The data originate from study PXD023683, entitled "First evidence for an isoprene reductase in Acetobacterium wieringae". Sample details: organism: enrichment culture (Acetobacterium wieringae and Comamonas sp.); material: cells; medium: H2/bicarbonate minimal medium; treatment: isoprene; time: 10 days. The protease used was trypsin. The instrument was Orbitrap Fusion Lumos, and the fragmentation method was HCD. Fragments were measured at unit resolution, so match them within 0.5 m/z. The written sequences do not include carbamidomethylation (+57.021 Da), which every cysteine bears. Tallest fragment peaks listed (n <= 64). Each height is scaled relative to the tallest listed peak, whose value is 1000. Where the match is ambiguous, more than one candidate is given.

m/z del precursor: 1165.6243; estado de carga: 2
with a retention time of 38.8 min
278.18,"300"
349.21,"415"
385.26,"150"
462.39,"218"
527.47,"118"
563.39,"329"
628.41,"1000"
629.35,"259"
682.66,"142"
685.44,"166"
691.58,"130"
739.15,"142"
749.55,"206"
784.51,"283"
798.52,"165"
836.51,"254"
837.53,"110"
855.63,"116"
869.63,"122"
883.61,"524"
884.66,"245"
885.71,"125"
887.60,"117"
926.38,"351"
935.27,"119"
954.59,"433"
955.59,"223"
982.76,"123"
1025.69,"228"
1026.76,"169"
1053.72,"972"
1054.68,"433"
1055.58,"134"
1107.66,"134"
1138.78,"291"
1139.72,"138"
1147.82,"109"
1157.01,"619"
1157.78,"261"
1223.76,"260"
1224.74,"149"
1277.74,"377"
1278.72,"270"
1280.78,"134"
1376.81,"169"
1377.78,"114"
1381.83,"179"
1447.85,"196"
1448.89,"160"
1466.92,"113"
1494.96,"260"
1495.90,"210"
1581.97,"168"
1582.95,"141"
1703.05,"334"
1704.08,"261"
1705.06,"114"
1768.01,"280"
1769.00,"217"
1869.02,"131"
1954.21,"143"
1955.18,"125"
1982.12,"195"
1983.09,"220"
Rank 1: LRDQDGVVAVIGGTLSGETLAMK
Match probability: 99%
Elemental formula: C99H172N28O34S; Calculated monoisotopic mass: 2329.2311 Da; Error: +1.2 ppm; Explained intensity: 83%; Cleavages seen: 16 of 22
Ions assigned:
y2: 278.18
y3: 349.21
y4: 462.39
y5: 563.39
y7: 749.55
y8: 836.51
y11: 1107.66
y13: 1277.74
y14: 1376.81
y15: 1447.85
y18: 1703.05
b3: 385.26
b5: 628.41
b6: 685.44
b7: 784.51
b8: 883.61
b9: 954.59
b10: 1053.72
b12: 1223.76
b13: 1280.78
b14: 1381.83
b14²⁺: 691.58
b15: 1494.96
b16: 1581.97
b18: 1768.01
b19: 1869.02
b19²⁺: 935.27
b20: 1982.12
a8: 855.63
a10: 1025.69
a11: 1138.78
a15: 1466.92
parent-H2O²⁺: 1157.01
b5 iso1: 629.35
y8 iso1: 837.53
b8 iso1: 884.66
b9 iso1: 955.59
b10 iso1: 1054.68
b12 iso1: 1224.74
y13 iso1: 1278.72
y14 iso1: 1377.78
y15 iso1: 1448.89
b15 iso1: 1495.90
b16 iso1: 1582.95
y18 iso1: 1704.08
b18 iso1: 1769.00
b20 iso1: 1983.09